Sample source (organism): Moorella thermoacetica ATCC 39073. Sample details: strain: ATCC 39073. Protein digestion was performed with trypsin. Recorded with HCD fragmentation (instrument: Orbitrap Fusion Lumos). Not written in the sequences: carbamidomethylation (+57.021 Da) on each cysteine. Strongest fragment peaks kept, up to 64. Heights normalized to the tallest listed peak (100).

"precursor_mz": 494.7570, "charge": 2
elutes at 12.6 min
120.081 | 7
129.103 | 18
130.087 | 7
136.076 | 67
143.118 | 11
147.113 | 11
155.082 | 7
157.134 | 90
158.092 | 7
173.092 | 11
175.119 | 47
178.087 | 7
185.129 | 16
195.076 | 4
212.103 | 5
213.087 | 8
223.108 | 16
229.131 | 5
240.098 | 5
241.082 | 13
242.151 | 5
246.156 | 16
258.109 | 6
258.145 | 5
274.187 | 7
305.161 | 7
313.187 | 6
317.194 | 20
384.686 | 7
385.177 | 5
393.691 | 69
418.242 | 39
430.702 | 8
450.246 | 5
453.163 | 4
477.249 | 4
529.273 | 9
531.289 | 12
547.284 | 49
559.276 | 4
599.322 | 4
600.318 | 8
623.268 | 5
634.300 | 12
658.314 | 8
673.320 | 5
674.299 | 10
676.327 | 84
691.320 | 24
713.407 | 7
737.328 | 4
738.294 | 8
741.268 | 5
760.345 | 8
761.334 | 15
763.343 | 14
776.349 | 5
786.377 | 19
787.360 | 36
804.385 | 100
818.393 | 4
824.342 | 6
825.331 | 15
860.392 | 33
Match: AIQEETAAR - almost certain
PTMs: none | Elemental formula: C40H69N13O16 | Monoisotopic mass: 987.4985 Da | Explained intensity: 60% | Bond coverage: 7 of 8 | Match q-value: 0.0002
Matched peaks: 175.12: y1+, 246.16: y2+, 317.19: y3+, 418.24: y4+, 547.28: y5+, 676.33: y6+, 804.39: y7+, 185.13: b2+, 313.19: b3+, 158.09: y1-NH3+, 229.13: y2-NH3+, 529.27: y5-H2O+, 658.31: y6-H2O+, 786.38: y7-H2O+, 787.36: y7-NH3+, 393.69: y7-H2O++, 157.13: a2+, 155.08: internal TA-H2O, 173.09: internal TA, 240.10: internal QE-H2O, 242.15: internal IQ, 258.11: internal QE